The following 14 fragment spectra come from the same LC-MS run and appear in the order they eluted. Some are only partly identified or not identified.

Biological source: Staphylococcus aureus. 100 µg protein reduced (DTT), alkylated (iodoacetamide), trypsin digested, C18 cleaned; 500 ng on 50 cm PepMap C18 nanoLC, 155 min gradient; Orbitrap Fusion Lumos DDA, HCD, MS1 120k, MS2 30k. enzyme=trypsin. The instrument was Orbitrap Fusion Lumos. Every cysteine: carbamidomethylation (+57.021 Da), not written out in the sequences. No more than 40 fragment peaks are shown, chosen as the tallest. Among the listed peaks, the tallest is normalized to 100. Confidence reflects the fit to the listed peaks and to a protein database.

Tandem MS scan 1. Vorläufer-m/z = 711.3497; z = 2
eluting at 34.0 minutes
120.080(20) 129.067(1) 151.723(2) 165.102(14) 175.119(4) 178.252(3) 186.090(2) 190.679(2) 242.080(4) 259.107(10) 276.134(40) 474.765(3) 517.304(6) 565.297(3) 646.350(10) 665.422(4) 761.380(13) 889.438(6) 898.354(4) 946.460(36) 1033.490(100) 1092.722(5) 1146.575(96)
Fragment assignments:
  175.119 y1
  517.304 y4
  646.350 y5
  761.380 y6
  889.438 y7
  946.460 y8
  1033.490 y9
  1146.575 y10
  276.134 b2
  259.107 b2-NH3
  120.080 F immonium
Putative peptide: FQISGQDETQLR, fairly high, 90%
Explained intensity: 88%

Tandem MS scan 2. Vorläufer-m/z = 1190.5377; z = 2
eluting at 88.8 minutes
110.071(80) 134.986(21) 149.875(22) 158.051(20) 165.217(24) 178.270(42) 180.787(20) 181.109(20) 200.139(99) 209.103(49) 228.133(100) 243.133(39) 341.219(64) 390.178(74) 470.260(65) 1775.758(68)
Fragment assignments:
  390.178 y3
  228.133 b2
  341.219 b3
  470.260 b4
  200.139 a2
  181.109 internal AH-CO
  209.103 internal AH
  243.133 internal LE
  110.071 H immonium
Putative peptide: NLLEALNDQM(+15.99)NHEYFAAHAY, low, 60%

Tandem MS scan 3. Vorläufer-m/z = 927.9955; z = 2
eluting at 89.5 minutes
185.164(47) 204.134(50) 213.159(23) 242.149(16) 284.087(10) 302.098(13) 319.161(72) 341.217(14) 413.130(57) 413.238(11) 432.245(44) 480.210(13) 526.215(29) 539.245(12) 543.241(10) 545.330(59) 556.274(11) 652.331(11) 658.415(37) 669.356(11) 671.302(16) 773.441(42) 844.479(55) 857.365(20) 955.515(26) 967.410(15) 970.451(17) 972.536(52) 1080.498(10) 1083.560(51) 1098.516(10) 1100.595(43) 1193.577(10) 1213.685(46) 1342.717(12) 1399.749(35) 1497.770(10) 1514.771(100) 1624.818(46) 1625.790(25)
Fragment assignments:
  204.134 y2
  319.161 y3
  432.245 y4
  545.330 y5
  658.415 y6
  773.441 y7
  844.479 y8
  972.536 y9
  1100.595 y10
  1213.685 y11
  1342.717 y12
  1399.749 y13
  1514.771 y14
  213.159 b2
  341.217 b3
  955.515 y9-NH3
  1083.560 y10-NH3
  1624.818 y15-H2O
  1625.790 y15-NH3
  185.164 a2
  242.149 internal LQ
  284.087 internal N(+0.98)GE-H2O
  302.098 internal N(+0.98)GE
  413.238 internal ADIL
Putative peptide: VLQN(+0.98)GELQQADILIDGK, high, 99%
Explained intensity: 78%

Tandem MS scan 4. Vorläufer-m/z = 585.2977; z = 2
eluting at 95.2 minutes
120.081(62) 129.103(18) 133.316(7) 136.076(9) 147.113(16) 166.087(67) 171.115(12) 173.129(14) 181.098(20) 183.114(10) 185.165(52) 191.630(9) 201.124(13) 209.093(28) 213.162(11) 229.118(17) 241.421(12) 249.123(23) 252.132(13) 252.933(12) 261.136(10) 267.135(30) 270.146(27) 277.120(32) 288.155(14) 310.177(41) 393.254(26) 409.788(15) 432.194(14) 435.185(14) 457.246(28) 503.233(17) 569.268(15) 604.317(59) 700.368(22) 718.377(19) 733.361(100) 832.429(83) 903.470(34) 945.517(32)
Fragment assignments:
  166.087 y1
  267.135 y2
  201.124 b2
  288.155 b3
  718.377 b7
  832.429 b8
  903.470 b9
  249.123 y2-H2O
  435.185 y4-NH3
  604.317 y6-H2O
  183.114 b2-H2O
  270.146 b3-H2O
  700.368 b7-H2O
  173.129 a2
  171.115 internal GL
  432.194 internal M(+15.99)GLN
  120.081 F immonium
Putative peptide: LSSIM(+15.99)GLNATF, high, 99%
Explained intensity: 49%

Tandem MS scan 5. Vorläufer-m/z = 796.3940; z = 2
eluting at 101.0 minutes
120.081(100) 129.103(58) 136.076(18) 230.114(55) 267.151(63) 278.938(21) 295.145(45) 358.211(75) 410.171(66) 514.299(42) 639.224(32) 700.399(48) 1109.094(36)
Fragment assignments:
  230.114 y2
  358.211 y3
  514.299 y5
  700.399 y7
  295.145 b2
  410.171 b3
  267.151 a2
  120.081 F immonium
  136.076 Y immonium
Putative peptide: FFDYTFASVGVKPN, fairly high, 90%
Explained intensity: 78%

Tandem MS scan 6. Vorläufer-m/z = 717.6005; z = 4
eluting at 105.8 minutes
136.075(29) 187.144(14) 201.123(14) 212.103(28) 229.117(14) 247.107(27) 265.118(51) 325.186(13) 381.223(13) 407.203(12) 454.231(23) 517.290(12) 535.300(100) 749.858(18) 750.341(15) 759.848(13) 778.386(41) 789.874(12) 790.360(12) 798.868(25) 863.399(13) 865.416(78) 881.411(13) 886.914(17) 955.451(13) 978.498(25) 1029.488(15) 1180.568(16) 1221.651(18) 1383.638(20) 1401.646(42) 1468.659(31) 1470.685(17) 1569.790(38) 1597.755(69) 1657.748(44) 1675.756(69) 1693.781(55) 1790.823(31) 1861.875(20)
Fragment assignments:
  381.223 y3
  535.300 y5
  778.386 y8
  865.416 y9
  978.498 y10
  750.341 y15 2+
  798.868 y16 2+
  863.399 y17 2+
  955.451 y19 2+
  1693.781 b15
  1790.823 b16
  789.874 y16-H2O 2+
  790.360 y16-NH3 2+
  1675.756 b15-H2O
  265.118 a2
  201.123 internal LS
  212.103 internal PN
  325.186 internal PNI
  454.231 internal PNIE
  136.075 Y immonium
Putative peptide: EYPNIEIVAIEPEASPVLSGGEPGPHK and a calcium ion in place of two protons (+37.947 Da), position not fixed by the fragments, low, 40%

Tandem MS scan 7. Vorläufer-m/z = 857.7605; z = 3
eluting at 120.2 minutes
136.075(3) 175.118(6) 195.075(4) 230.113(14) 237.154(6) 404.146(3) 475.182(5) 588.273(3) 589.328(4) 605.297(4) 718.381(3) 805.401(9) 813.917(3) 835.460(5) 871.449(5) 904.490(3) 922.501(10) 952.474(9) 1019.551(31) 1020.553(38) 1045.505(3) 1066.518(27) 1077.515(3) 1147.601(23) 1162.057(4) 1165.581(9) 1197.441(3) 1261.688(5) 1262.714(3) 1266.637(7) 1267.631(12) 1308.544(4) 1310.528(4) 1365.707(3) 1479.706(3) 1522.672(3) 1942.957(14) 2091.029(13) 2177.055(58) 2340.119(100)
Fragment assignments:
  175.118 y1
  589.328 y5
  805.401 y7
  952.474 y8
  1066.518 y9
  1165.581 y10
  1266.637 y11
  1365.707 y12
  605.297 b5
  718.381 b6
  404.146 b3-NH3
  475.182 b4-NH3
  588.273 b5-NH3
  136.075 Y immonium
  1267.631 y11 13C
Putative peptide: QYEALLQTEEVTVNFTDEAITR with an M+1 precursor, fairly high, 90%
Explained intensity: 23%

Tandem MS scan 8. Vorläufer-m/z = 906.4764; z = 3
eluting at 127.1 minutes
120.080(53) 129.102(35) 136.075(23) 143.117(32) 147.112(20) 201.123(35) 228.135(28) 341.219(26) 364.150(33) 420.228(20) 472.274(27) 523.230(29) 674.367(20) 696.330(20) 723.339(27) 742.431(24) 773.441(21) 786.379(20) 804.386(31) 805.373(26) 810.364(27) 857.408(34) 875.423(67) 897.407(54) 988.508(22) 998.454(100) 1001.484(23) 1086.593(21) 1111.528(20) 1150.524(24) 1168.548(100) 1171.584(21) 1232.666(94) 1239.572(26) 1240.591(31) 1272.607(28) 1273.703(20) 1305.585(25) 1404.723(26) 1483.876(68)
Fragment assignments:
  147.112 y1
  472.274 y4
  674.367 y6
  773.441 y7
  1086.593 y10
  201.123 b2
  1272.607 b12
  129.102 y1-H2O
  120.080 F immonium
Putative peptide: TVTPEISSDVNEFVLDVVVTTPEVK, fairly high, 90%
Explained intensity: 19%

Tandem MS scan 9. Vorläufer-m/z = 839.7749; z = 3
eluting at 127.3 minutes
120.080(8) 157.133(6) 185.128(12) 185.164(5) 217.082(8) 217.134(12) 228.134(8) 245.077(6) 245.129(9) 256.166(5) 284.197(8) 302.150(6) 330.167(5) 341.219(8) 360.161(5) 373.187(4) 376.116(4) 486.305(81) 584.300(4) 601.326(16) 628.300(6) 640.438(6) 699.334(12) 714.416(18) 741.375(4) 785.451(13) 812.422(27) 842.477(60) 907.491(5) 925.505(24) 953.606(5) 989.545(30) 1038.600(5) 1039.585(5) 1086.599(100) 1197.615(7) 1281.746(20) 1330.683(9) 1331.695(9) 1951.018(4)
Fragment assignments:
  486.305 y4
  601.326 y5
  714.416 y6
  785.451 y7
  842.477 y8
  989.545 y9
  1086.599 y10
  1330.683 y12
  185.128 b2
  256.166 b3
  584.300 b6
  699.334 b7
  812.422 b8
  925.505 b9
  1038.600 b10
  1197.615 y11-H2O
  907.491 b9-H2O
  157.133 a2
  217.082 internal DE-CO
  217.134 internal PF-CO
  245.077 internal DE
  245.129 internal PF
  302.150 internal PFG
  373.187 internal PFGA
  120.080 F immonium
  1331.695 y12 13C
Putative peptide: ALAAEQDIILM(+15.99)DEPFGALDPITR with an M+2 precursor, fairly high, 90%
Explained intensity: 84%

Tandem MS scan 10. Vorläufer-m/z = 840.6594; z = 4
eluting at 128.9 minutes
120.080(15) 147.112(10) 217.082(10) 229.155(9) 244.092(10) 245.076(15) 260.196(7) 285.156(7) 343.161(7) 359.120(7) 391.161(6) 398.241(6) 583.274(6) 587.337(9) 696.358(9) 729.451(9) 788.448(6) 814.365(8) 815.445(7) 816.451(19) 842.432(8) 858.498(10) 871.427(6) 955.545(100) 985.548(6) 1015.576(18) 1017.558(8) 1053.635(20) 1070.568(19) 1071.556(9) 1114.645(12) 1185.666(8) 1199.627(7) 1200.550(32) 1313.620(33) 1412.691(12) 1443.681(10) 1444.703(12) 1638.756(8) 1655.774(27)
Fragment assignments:
  147.112 y1
  260.196 y2
  729.451 y6
  858.498 y7
  955.545 y8
  1070.568 y9
  1199.627 y10
  1443.681 y12
  245.076 b2
  359.120 b3
  814.365 b7
  1200.550 b10
  1313.620 b11
  1412.691 b12
  1655.774 b14
  1638.756 b14-NH3
  217.082 a2
  244.092 internal EN
  343.161 internal NLD
  391.161 internal NEF
  583.274 internal PENEL
  696.358 internal PENELL
  120.080 F immonium
Putative peptide: DENLDNLKEEIVNEFIDEEDPENELLIK with an M+1 precursor, high, 99%
Explained intensity: 69%

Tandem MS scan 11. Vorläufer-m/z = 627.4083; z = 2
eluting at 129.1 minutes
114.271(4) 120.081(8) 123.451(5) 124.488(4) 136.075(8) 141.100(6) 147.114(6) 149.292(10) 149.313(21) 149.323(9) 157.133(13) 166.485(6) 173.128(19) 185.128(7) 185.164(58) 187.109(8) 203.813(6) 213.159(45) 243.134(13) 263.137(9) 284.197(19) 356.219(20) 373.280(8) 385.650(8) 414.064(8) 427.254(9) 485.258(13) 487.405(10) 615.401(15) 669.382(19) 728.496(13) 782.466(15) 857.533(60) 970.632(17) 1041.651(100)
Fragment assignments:
  147.114 y1
  373.280 y3
  615.401 y5
  728.496 y6
  857.533 y7
  970.632 y8
  1041.651 y9
  213.159 b2
  284.197 b3
  185.164 a2
  157.133 internal LA-CO
  185.128 internal LA
  243.134 internal IE
  356.219 internal IEI
  427.254 internal LAIE
  485.258 internal EILE
Putative peptide: VLAIEILELLK, high, 99%
Explained intensity: 69%

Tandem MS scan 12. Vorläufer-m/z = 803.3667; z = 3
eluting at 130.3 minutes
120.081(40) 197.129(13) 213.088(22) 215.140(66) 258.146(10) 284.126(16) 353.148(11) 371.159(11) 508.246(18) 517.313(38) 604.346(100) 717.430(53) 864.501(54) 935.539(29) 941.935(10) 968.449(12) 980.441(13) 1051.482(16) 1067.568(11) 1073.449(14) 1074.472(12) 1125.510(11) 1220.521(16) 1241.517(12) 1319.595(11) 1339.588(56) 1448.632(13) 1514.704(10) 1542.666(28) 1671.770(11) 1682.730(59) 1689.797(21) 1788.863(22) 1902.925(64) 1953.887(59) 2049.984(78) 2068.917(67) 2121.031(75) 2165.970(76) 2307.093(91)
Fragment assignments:
  508.246 y4
  1073.449 y9
  1220.521 y10
  1319.595 y11
  1448.632 y12
  1682.730 y14
  941.935 y16 2+
  1953.887 y17
  2068.917 y18
  2165.970 y19
  258.146 y2-H2O
  968.449 y17-H2O 2+
  215.140 a2
  284.126 internal PDA
  371.159 internal PDAS
  120.081 F immonium
Putative peptide: EIPDASISFEVFADDLETMEK plus a sodium ion in place of a proton (+21.982 Da), site not determined, fairly high, 90%

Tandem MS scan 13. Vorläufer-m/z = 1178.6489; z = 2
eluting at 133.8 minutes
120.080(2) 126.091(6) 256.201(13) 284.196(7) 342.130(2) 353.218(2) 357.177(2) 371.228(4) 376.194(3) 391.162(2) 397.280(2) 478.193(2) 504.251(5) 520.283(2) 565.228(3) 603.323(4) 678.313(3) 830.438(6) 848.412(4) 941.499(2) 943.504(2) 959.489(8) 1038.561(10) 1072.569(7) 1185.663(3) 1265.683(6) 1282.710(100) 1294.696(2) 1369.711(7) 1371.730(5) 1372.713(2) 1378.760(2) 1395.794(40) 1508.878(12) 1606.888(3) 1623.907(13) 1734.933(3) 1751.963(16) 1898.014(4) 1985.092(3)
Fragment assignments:
  376.194 y3
  504.251 y4
  603.323 y5
  959.489 y8
  1072.569 y9
  1185.663 y10
  1282.710 y11
  1395.794 y12
  1508.878 y13
  1623.907 y14
  1751.963 y15
  284.196 b2
  371.228 b3
  848.412 b7
  1265.683 y11-NH3
  1378.760 y12-NH3
  1606.888 y14-NH3
  1734.933 y15-NH3
  941.499 y16-NH3 2+
  353.218 b3-H2O
  256.201 a2
  357.177 internal QDI
  391.162 internal FQD
  478.193 internal SFQD
  120.080 F immonium
  126.091 K(ac)-NH3 immonium
Putative peptide: K(+42.01)ISSFQDILPLLEQVVQSNR, fairly high, 90%
Explained intensity: 84%

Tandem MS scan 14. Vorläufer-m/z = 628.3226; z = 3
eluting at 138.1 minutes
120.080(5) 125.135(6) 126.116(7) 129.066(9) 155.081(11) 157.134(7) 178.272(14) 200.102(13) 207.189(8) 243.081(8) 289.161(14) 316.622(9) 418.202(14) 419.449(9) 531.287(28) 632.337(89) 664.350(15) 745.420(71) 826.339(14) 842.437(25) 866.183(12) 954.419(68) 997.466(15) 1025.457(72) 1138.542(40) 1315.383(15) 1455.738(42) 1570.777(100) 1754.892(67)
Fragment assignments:
  289.161 y2
  418.202 y3
  531.287 y4
  632.337 y5
  745.420 y6
  1455.738 y12
  1570.777 y13
  842.437 y14 2+
  1754.892 y15
  129.066 b2
  200.102 b3
  954.419 b9
  1025.457 b10
  1138.542 b11
  997.466 a10
  120.080 F immonium
Putative peptide: GAALDELFDAILTLENR with a sodium ion in place of a proton (+21.982 Da) (unlocalised), fairly high, 90%